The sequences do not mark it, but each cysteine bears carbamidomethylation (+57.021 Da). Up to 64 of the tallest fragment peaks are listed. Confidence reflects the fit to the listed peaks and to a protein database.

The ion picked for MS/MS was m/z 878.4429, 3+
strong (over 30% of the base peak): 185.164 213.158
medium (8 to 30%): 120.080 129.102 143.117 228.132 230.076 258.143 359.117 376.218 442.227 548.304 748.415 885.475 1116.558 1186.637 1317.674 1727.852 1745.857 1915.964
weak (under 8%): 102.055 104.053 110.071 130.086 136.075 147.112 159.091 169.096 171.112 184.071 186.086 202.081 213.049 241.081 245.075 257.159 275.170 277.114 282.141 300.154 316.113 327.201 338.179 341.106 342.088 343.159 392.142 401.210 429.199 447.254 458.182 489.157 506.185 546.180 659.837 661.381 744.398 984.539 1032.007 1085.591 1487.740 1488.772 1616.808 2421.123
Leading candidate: VINDEFGIEEGLMTTVHSITATQK
Chance of being right: 99%
PTMs: none; Formula: C114H185N29O40S; Monoisotopic mass: 2632.3054 Da; Error: +0.5 ppm; Explained intensity: 88%; Bond coverage: 20 of 23; Observed mass: 2632.307 Da; Order not fixed by the main ion series: V1-I2, G7-I8, G11-L12
Ions assigned:
- 102.055: imm(E)
- 104.053: imm(M)
- 110.071: imm(H)
- 120.080: imm(F)
- 129.102: y1-H2O
- 130.086: y1-NH3
- 143.117: int(GI-CO)
- 147.112: y1
- 171.112: int(GI)
- 185.164: a2
- 202.081: int(ND-CO)
- 213.158: b2
- 228.132: int(IN)
- 230.076: int(ND)
- 245.075: int(DE)
- 257.159: y2-H2O
- 258.143: y2-NH3
- 275.170: y2
- 277.114: int(EF)
- 282.141: int(GIE-H2O)
- 300.154: int(GIE)
- 316.113: int(EEG)
- 327.201: b3
- 338.179: int(TVH)
- 341.106: int(NDE-H2O)
- 343.159: int(IND)
- 359.117: int(NDE)
- 376.218: y3
- 392.142: int(DEF)
- 442.227: b4
- 447.254: y4
- 506.185: int(NDEF)
- 548.304: y5
- 661.381: y6
- 744.398: y14(2+)
- 748.415: y7
- 885.475: y8
- 984.539: y9
- 1032.007: y19(2+)
- 1085.591: y10
- 1186.637: y11
- 1317.674: y12
- 1616.808: y15
- 1727.852: y16-H2O
- 1745.857: y16
- 1915.964: y18
- 2421.123: y22

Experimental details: Digestion: trypsin. The spectra were recorded on Q Exactive. These are deconvoluted peaks, so an ion of higher charge, the precursor included, can appear at its 1+ m/z.